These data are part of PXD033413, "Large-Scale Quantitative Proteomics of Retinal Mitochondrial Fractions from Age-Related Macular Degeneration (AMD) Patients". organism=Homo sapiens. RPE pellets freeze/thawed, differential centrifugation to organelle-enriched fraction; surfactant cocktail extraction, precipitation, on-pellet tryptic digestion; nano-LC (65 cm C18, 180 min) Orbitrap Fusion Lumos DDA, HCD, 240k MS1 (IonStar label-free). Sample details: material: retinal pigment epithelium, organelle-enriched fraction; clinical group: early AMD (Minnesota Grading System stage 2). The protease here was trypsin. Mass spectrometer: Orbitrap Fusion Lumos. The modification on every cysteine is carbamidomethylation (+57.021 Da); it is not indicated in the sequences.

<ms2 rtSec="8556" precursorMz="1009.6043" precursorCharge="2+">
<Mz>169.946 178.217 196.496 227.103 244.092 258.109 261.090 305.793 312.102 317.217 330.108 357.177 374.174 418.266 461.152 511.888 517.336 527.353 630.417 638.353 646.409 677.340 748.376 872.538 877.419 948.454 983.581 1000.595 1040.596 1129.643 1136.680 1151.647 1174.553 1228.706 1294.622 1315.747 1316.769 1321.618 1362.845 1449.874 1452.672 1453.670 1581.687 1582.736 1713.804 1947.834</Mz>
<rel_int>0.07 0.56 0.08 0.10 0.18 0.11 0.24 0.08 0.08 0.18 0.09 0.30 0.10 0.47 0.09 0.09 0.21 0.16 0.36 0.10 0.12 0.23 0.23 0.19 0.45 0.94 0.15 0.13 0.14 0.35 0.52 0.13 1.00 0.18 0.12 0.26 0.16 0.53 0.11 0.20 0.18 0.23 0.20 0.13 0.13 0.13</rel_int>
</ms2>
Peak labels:
- y3 +VAK, 317.22
- y5 +PL, 527.35
- y10, 1136.68
- y12 +LL, 1362.85
- y13 +S, 1449.87
- b2 +QD, 244.09
- b3 +L, 357.18
- b6-H2O, 638.35
- parent-H2O++, 1000.60
Hits:
1. QDLVISLLPYVLHPLVAK 90%
PTMs: none | Formula: C97H160N22O24 | Backbone bonds with an ion: 7 of 17 | From protein: Alpha-aminoadipic semialdehyde synthase, mitochondrial (AASS, Q9UDR5) | Organism: Homo sapiens | Order not shown by the fragments: Q1-D2, V4-I5, P9-H13, P14-L15, V16-K18